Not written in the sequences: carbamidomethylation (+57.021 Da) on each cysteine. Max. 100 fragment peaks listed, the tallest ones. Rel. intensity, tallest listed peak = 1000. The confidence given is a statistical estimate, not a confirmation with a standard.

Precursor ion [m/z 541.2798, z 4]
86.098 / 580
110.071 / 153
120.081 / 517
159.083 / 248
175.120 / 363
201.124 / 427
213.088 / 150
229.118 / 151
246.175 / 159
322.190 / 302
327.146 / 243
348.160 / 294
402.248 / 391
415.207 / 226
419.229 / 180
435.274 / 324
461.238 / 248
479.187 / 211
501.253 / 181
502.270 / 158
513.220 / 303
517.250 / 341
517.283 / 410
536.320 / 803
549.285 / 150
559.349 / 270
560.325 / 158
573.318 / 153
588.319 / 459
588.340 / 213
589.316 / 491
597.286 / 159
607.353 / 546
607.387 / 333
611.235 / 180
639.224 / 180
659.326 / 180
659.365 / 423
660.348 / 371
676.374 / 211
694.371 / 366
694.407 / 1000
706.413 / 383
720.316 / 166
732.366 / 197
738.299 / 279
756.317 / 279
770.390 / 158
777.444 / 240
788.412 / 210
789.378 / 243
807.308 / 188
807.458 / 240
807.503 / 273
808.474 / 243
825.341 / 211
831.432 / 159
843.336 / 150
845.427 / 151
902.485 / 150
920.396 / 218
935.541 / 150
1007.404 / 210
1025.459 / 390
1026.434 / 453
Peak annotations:
175.120: y1 +R
322.190: y2 +F
435.274: y3 +I
536.320: y4 +T
607.353: y5 +A
807.458: y7 +LS
935.541: y8 +Q
560.325: y10++ +LA
756.317: b6
843.336: b7 +S
676.374: y6-H2O
213.088: b2-H2O
479.187: b4-H2O
639.224: b5-H2O
738.299: b6-H2O
825.341: b7-H2O
1025.459: b9-H2O
513.220: b9-H2O++
86.098: L/I immonium
110.071: H immonium
120.081: F immonium
Proposed peptide: ETEHCVSLSLAQLSATIFR
Estimated probability: 99%
PTMs: only the fixed ones; Molecular formula: C93H152N26O31S; Calculated monoisotopic mass: 2161.0838 Da; Share of listed intensity explained: 35%; Bond coverage: 10 of 18; Species: Homo sapiens; Observed mass: 2161.090 Da

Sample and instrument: Sample species: Homo sapiens. Shotgun proteome profiling of a human induced pluripotent stem cell line using a long monolithic silica C18 column without prefractionation. Replicate injections were measured to build a protein database; no experimental comparison is designed. Conditions of this sample: material: induced pluripotent stem cells; strain: 32R1-P32. The peptides result from digestion with trypsin. Instrument for these spectra: TripleTOF 5600.